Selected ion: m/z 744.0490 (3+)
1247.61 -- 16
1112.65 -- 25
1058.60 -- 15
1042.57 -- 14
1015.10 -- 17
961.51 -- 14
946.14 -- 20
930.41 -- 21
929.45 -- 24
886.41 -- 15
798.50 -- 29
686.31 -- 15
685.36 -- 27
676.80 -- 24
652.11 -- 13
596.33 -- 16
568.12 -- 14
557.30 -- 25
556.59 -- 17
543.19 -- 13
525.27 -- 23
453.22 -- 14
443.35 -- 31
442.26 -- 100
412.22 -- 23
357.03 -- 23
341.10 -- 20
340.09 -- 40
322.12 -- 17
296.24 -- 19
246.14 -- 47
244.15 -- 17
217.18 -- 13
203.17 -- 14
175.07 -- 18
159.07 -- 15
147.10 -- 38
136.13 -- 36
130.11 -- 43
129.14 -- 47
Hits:
1. TTHIDKWYQQMLQDPVVK [very high, 99%]
PTMs: none; Formula: C101H156N26O29S; Error: -0.0 ppm; Intensity explained: 64%; Backbone bonds with an ion: 11 of 17; Source protein: Glutathione S-transferase omega (XELAEV_18034625mg, A0A974CF82); Location: 196-213; Measured neutral mass: 2229.125 Da; Stretches of unproven order: K6-Q10, P15-V16
Fragment matches: 442.26: y4 | 246.14: y2 | 129.14: y1-18 | 340.09: b3 | 147.10: y1 | 136.13: imm(Y) | 443.35: y4+i | 798.50: y7 | 685.36: y6 | 557.30: y5 | 929.45: y8 | 676.80: y16^3 | 946.14: y15^2 | 175.07: a2 | 322.12: b3-18 | 686.31: y6+i | 159.07: imm(W) | 886.41: b14-17^2 or b14-18^2 | 453.22: b4 | 1042.57: b17^2 | 568.12: b5 | 203.17: b2

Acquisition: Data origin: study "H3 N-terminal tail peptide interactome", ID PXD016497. Sample source (organism): Xenopus laevis. Digestion was done with trypsin. MS2 spectra: HCD, acquired on Orbitrap Fusion. The fragment scans are low resolution (about ±0.5 m/z).